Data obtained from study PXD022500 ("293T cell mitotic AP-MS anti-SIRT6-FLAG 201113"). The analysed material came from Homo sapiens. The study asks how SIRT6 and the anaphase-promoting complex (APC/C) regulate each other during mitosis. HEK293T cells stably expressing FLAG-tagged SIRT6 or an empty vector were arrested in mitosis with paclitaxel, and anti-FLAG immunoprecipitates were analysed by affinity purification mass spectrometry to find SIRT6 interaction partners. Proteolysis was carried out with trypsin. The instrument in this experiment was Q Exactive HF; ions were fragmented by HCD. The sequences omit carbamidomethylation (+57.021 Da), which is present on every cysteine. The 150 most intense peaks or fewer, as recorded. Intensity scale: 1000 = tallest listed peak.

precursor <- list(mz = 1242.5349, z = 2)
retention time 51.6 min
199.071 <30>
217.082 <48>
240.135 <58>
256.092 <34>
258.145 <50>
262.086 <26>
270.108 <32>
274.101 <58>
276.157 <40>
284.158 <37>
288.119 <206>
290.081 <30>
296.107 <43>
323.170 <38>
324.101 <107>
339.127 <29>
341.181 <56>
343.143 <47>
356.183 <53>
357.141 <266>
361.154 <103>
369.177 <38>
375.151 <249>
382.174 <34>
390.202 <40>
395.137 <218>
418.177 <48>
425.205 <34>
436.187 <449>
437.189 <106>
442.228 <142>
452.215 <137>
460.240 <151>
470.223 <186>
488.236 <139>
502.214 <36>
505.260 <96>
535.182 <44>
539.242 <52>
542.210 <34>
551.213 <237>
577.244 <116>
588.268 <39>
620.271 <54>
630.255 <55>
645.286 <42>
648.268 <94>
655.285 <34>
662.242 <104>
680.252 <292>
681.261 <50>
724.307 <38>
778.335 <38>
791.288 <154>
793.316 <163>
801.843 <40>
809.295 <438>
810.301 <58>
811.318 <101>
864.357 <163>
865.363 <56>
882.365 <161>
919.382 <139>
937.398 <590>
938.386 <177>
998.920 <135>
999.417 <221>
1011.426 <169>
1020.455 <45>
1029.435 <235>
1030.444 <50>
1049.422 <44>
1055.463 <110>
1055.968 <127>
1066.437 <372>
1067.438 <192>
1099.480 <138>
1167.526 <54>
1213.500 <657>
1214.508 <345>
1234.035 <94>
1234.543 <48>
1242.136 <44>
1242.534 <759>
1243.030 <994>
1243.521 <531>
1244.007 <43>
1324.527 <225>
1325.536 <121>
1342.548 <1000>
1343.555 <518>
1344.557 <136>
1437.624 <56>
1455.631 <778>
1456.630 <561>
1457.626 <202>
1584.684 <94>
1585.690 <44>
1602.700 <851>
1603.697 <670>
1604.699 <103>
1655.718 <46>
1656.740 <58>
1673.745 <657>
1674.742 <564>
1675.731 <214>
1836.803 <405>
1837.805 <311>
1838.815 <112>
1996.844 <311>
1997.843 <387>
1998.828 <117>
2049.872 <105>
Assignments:
ion	m/z
y10	1342.548
prec++ isotope	1243.030
y12	1602.700
y11	1455.631
prec++	1242.534
y12 isotope	1603.697
y9	1213.500
y13	1673.745
y7	937.398
y13 isotope	1674.742
y11 isotope	1456.630
prec++ 2nd isotope	1243.521
y10 isotope	1343.555
y3	436.187
y6	809.295
y14	1836.803
y15 isotope	1997.843
y8	1066.437
y9 isotope	1214.508
y14 isotope	1837.805
y15	1996.844
y5	680.252
b4-H2O	357.141
b4	375.151
y4	551.213
b9	1029.435
y10-H2O	1324.527
y15++ isotope	999.417
internal CYA	395.137
y13 2nd isotope	1675.731
b3	288.119
y11 2nd isotope	1457.626
y8 isotope	1067.438
b5-H2O	470.223
b9-H2O	1011.426
b7-H2O	793.316
b8-H2O	864.357
b8	882.365
y6-H2O	791.288
a5	460.240
b5	488.236
y7-H2O	919.382
y10 2nd isotope	1344.557
y15++	998.920
y16++ isotope	1055.968
y10-H2O isotope	1325.536
y14 2nd isotope	1838.815
y16++	1055.463
internal CY	324.101
internal LCY	437.189
y5-H2O	662.242
internal SLC	361.154
y12 2nd isotope	1604.699
y12-H2O	1584.684
b6	648.268
internal GES	274.101
y6 isotope	810.301
b8-H2O isotope	865.363
y11-H2O	1437.624
b6-H2O	630.255
a6	620.271
y5 isotope	681.261
b9 isotope	1030.444
y2-H2O	258.145
internal ES	217.082
y3-H2O	418.177
internal SLC-H2O	343.143
y13-H2O	1655.718
y12-H2O isotope	1585.690
internal CY-CO	296.107
y2	276.157
internal FIE	390.202
internal KEED	502.214
internal YAF	382.174
internal GES-H2O	256.092
internal CYAF	542.210
b3-H2O	270.108
internal CE	290.081
internal ES-H2O	199.071
internal CE-CO	262.086
ID: TGESLCYAFIEFEKEEDCEK [0.99]
Modified residues: only the fixed ones; Elemental formula: C107H158N24O40S2; Theoretical neutral mass: 2483.0509 Da; Mass error: +1.8 ppm; Share of listed intensity explained: 89%; Source protein: Peptidyl-prolyl cis-trans isomerase-like 4 (PPIL4, Q8WUA2); Neutral mass: 2483.055 Da; Order not fixed by the main ion series: T1-E3, E19-K20